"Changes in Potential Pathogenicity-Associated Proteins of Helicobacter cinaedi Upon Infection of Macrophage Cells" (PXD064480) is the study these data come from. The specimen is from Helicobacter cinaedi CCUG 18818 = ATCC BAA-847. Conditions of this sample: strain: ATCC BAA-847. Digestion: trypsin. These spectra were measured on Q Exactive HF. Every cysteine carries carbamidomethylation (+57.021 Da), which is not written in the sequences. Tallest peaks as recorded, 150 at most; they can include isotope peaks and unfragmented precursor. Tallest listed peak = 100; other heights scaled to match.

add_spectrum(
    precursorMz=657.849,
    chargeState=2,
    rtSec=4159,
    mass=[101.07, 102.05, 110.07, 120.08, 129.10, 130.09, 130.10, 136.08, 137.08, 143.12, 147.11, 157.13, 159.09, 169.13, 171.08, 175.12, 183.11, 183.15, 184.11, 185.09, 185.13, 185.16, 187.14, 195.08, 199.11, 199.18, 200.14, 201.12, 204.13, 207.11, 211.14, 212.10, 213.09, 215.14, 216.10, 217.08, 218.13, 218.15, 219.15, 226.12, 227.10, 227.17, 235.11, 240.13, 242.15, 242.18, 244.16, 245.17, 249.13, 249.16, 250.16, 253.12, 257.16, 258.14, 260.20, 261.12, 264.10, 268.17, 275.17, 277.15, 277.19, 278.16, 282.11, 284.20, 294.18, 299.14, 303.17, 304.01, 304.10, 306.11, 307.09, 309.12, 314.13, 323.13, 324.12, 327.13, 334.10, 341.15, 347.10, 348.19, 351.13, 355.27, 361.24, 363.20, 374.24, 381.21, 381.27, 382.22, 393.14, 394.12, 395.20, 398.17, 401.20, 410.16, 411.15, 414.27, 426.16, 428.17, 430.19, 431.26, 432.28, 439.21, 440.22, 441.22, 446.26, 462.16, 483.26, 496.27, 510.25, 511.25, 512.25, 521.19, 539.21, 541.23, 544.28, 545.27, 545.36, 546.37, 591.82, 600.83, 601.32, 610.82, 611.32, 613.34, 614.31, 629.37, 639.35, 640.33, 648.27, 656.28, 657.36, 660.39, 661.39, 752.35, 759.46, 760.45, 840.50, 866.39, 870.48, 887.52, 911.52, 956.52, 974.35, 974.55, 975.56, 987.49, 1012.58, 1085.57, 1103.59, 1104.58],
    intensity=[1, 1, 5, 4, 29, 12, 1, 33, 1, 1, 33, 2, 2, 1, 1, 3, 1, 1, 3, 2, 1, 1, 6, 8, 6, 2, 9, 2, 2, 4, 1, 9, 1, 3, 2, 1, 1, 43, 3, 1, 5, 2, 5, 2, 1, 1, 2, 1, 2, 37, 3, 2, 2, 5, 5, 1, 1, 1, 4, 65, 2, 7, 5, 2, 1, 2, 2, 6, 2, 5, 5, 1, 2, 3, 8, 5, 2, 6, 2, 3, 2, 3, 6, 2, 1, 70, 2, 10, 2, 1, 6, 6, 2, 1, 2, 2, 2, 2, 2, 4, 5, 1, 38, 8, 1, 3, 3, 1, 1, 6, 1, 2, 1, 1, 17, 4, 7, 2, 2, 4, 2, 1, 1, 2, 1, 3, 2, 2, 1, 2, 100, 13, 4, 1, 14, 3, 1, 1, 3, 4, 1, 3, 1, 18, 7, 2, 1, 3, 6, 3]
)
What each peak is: y_1 (147.11), y_2 (260.20), y_3 (361.24), y_4 (432.28), y_6 (660.39), y_7 (759.46), y_8 (887.52), y_9 (974.55), y_10 (1103.59), y_11++ (600.83), b_2 (212.10), b_3 (341.15), b_4 (428.17), y_1-H2O (129.10), y_1-NH3 (130.09), y_2-H2O (242.18), y_4-H2O (414.27), y_11-H2O++ (591.82), b_2-NH3 (195.08), b_3-H2O (323.13), b_3-NH3 (324.12), b_4-H2O (410.16), b_4-NH3 (411.15), b_5-NH3 (539.21), b_8-NH3 (866.39), a_2 (184.11), internal-PES (314.13), internal-DLAT (401.20), internal-SQVD (430.19), internal-PESQVD (656.28), imm. Q (101.07), imm. E (102.05), y_1-H2O iso1 (130.10), y_6 iso1 (661.39), y_9 iso1 (975.56)
Possible peptides:
#1 NPESQVDLATLK | high
PTMs: none; Formula: C56H95N15O21; Share of listed intensity explained: 24%; Cleavages seen: 10 of 11; Source protein: Dihydroxy-acid dehydratase (ilvD, A0AAI8QGD6); Observed mass: 1313.683 Da; Stretches of unproven order: D7-L8